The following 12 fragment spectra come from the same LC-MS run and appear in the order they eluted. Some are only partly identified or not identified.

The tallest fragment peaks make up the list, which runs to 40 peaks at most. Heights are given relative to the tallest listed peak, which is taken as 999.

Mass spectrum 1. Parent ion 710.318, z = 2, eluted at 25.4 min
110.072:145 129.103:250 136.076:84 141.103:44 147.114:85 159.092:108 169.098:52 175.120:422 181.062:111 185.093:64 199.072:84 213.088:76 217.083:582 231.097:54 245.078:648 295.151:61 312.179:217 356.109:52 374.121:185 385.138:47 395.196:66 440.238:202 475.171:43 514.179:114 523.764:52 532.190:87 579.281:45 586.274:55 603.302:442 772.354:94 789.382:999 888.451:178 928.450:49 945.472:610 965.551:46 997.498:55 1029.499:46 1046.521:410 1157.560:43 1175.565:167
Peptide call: DEETGVWYQHR - 99%
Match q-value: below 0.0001 | Precursor neutral mass: 1418.621 Da
Peak annotations:
789.382	y5
245.078	b2
945.472	y7
217.083	a2
603.302	y4
175.120	y1
1046.521	y8
312.179	y2
440.238	y3
374.121	b3
888.451	y6
1175.565	y9
110.072	immonium H
514.179	b5-H2O
159.092	immonium W
772.354	y5-NH3
532.190	b5
136.076	immonium Y
213.088	int. ET-H2O
395.196	y5^2+
295.151	y2-NH3
586.274	y4-NH3
231.097	int. ET
356.109	b3-H2O
523.764	y8^2+
928.450	y7-NH3
1029.499	y8-NH3
579.281	y9-H2O^2+
475.171	b4
1157.560	y9-H2O

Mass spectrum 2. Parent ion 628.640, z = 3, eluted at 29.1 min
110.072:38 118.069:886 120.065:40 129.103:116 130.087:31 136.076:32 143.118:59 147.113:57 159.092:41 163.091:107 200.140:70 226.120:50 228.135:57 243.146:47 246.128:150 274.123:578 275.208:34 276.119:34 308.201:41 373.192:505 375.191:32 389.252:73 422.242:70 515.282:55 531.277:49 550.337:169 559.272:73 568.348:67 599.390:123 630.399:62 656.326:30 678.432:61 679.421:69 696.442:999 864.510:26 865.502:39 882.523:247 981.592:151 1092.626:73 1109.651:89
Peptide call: GLPVAHVEYEGESHGFR - 60%; else other - 40%
Precursor neutral mass: 1882.898 Da
Peak annotations:
143.118	a2
110.072	immonium H
136.076	immonium Y

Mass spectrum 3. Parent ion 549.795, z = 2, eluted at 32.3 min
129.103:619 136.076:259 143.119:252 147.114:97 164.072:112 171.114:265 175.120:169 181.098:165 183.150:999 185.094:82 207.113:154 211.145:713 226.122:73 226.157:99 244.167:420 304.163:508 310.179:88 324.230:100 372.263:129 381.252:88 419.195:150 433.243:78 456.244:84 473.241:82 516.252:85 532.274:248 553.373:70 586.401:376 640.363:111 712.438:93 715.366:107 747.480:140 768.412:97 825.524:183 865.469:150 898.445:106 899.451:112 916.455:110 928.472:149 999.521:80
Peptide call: VANVEIYYK - 50%; else VANVELYYK - 50%
The I/L forms fit the peaks equally well.
Precursor neutral mass: 1097.575 Da
Peak annotations (best match):
129.103	y1-H2O
171.114	b2
136.076	immonium Y
143.119	a2
928.472	y7
715.366	y5
147.114	y1
310.179	y2
473.241	y3
999.521	y8

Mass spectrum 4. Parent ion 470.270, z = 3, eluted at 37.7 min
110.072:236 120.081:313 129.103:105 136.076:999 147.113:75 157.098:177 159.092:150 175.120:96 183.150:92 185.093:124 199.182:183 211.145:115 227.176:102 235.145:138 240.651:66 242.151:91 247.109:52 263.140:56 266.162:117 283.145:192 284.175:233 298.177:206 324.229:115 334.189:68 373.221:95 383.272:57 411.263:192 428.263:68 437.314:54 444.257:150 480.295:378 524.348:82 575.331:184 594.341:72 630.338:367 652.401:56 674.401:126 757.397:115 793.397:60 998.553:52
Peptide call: SPLLLQYNPVHK - 99%
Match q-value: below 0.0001 | Precursor neutral mass: 1407.788 Da
Peak annotations:
136.076	immonium Y
480.295	y4
110.072	immonium H
284.175	y2
298.177	b3
411.263	b4
199.182	int. LL-CO
157.098	a2
185.093	b2
266.162	y2-H2O
757.397	y6
324.229	int. PLL
211.145	int. PL
129.103	y1-H2O
227.176	int. LL
183.150	int. PL-CO
242.151	int. LQ
524.348	b5
147.113	y1
594.341	y5
334.189	int. PVH
240.651	y4^2+
652.401	b6
437.314	int. PLLL
998.553	y8

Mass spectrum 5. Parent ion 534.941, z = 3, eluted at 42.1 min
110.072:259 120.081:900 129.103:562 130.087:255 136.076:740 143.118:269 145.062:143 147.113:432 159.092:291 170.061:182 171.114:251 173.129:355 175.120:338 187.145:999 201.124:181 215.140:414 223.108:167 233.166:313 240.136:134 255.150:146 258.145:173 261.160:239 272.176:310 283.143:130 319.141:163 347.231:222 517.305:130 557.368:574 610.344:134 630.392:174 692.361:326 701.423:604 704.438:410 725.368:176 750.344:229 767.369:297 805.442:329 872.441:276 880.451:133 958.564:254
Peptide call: TLLTNGMFDNAHIR - 90%
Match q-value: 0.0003 | Precursor neutral mass: 1601.801 Da
Peak annotations:
187.145	a2
120.081	immonium F
215.140	b2
175.120	y1
872.441	y7
110.072	immonium H
725.368	y6
610.344	y5

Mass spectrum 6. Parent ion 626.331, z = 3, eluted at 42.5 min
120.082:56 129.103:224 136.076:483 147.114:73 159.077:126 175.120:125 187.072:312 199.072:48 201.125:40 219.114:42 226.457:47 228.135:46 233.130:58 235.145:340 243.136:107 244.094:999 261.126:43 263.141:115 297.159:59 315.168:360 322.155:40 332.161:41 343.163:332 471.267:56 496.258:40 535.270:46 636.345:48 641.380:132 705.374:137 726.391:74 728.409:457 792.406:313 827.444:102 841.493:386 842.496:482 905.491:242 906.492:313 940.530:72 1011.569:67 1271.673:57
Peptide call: YVLETPYALTGSHNLAK - 90%
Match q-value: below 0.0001 | Precursor neutral mass: 1875.971 Da
Peak annotations:
136.076	immonium Y
235.145	a2
129.103	y1-H2O
263.141	b2
827.444	y8
726.391	y7
147.114	y1
940.530	y9
1011.569	y10
1271.673	y12
636.345	y12^2+
332.161	int. PYA
201.125	y2-NH3

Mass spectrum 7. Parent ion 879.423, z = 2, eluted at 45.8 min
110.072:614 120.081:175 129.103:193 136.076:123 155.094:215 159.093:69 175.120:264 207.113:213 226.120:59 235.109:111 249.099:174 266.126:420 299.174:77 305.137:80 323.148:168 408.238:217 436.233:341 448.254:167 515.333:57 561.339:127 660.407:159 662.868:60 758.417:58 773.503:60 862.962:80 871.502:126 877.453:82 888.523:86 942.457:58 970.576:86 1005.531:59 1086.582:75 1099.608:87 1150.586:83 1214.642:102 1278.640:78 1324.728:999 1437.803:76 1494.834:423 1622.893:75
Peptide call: SFSGTGADM(+15.99)DIVISSVR - 99%
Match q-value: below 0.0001 | Precursor neutral mass: 1756.831 Da
Peak annotations:
175.120	y1
207.113	a2
120.081	immonium F
448.254	y4
660.407	y6
561.339	y5
871.502	y8-NH3
235.109	b2
1214.642	y12-CH4SO
888.523	y8
1150.586	y10
1278.640	y12
1086.582	y10-CH4SO

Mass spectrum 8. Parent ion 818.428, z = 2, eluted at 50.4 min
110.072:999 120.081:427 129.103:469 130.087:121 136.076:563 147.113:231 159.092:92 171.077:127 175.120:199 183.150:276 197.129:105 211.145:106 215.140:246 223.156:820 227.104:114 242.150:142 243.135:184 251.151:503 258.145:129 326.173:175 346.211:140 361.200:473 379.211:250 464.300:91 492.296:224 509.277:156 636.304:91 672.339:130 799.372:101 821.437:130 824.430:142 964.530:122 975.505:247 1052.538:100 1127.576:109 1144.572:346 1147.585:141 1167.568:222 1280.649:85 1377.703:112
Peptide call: HIQIPEVFYYAQK - 99%
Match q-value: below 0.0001 | Precursor neutral mass: 1634.841 Da
Peak annotations:
110.072	immonium H
223.156	a2
136.076	immonium Y
251.151	b2
361.200	b3-H2O
129.103	y1-H2O
120.081	immonium F
1144.572	y9
183.150	int. IP-CO
379.211	b3
147.113	y1
492.296	b4
326.173	int. PEV
509.277	y4
242.150	int. IQ
346.211	y3
672.339	y5
258.145	y2-NH3
964.530	b8
130.087	y1-NH3
227.104	int. PE
211.145	int. IP
799.372	int. PEVFYY
636.304	int. PEVFY
464.300	a4

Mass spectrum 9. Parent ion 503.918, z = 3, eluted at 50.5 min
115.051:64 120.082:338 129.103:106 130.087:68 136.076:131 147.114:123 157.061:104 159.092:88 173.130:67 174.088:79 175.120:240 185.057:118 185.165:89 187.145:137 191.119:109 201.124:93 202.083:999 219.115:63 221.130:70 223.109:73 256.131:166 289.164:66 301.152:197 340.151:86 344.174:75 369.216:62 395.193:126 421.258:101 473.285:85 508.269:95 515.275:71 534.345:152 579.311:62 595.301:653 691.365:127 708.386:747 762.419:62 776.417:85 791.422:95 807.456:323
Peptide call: AFEATDLASSLEQK - 60%; else other - 40%
Precursor neutral mass: 1508.732 Da
Peak annotations:
120.082	immonium F
691.365	y6
147.114	y1
191.119	a2
129.103	y1-H2O
130.087	y1-NH3
219.115	b2

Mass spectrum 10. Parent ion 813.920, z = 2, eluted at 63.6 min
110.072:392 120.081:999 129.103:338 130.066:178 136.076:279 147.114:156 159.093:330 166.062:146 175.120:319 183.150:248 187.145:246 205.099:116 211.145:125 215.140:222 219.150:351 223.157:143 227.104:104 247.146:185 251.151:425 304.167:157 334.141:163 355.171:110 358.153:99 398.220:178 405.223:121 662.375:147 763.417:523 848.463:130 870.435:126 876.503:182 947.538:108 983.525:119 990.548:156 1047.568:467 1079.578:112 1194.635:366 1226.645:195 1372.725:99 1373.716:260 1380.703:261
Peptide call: VFGEFGNITSAVVMR - 99%
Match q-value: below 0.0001 | Precursor neutral mass: 1625.825 Da
Peak annotations:
120.081	immonium F
763.417	y7
1047.568	y10
1194.635	y11
219.150	a2
175.120	y1
1380.703	y13
187.145	int. IT-CO
215.140	int. IT
247.146	b2
876.503	y8
334.141	int. FGE
304.167	b3
990.548	y9
662.375	y6
205.099	int. FG

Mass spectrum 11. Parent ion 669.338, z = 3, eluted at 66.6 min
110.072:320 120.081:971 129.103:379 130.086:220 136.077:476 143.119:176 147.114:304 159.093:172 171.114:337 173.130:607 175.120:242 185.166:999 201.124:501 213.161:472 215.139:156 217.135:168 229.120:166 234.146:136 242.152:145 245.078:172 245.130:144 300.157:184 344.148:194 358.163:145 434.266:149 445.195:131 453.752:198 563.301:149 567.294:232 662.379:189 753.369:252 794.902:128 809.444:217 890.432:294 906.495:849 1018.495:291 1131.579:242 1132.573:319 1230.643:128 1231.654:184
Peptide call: VAEVDESELQPFVESLSK - 99%
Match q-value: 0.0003 | Precursor neutral mass: 2004.992 Da
Peak annotations:
120.081	immonium F
906.495	y8
129.103	y1-H2O
171.114	b2
147.114	y1
130.086	y1-NH3
809.444	y7
453.752	y8^2+
344.148	int. EVD
662.379	y6
300.157	b3
143.119	a2
434.266	y4
563.301	y5
234.146	y2

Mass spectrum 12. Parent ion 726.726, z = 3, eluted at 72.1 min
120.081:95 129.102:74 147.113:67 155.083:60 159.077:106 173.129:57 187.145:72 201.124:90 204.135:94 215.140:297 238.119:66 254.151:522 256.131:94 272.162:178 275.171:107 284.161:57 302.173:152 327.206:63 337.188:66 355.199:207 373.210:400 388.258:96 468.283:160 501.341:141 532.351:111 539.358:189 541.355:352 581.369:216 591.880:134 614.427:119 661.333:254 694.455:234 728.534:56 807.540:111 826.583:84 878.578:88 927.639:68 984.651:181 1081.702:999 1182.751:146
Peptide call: AEDASLDLVILSPEADPPVVK - 60%; else other - 40%
Precursor neutral mass: 2177.156 Da
Peak annotations:
539.358	y5
129.102	y1-H2O
147.113	y1
173.129	y3^2+

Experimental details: Digestion protease: trypsin. The fragmentation method was HCD.